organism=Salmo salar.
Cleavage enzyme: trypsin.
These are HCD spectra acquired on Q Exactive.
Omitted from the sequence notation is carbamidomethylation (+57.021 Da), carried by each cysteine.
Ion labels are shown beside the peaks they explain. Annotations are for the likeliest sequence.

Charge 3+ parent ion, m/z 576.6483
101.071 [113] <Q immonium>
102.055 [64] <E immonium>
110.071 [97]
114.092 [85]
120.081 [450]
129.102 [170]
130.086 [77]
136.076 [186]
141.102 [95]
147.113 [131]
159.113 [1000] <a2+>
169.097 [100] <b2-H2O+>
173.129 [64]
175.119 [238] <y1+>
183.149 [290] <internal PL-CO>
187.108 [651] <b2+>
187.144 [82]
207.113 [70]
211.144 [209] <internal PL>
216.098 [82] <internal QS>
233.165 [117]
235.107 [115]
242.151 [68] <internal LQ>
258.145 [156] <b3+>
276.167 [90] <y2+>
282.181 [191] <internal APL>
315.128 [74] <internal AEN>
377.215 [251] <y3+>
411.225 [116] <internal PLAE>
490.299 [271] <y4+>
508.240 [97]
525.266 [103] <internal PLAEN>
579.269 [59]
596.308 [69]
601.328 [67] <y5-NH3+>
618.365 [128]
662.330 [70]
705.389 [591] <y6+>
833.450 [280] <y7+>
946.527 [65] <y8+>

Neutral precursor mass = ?
That works out to 1726.923 Da: (m/z − 1.00728) × 3.

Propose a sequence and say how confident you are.
SVAPLAENLQSQLTTR (0.99)

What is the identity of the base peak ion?
mz=159.113; ion=a2+; description=the first 2 residues (SV), charge 1+, minus CO

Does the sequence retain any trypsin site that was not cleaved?
Zero.

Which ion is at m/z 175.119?
m/z 175.119 = y1+; the last residue (R), charge 1+.

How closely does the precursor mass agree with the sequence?
Theoretical m/z = 576.6477, thus error = +1.0 ppm.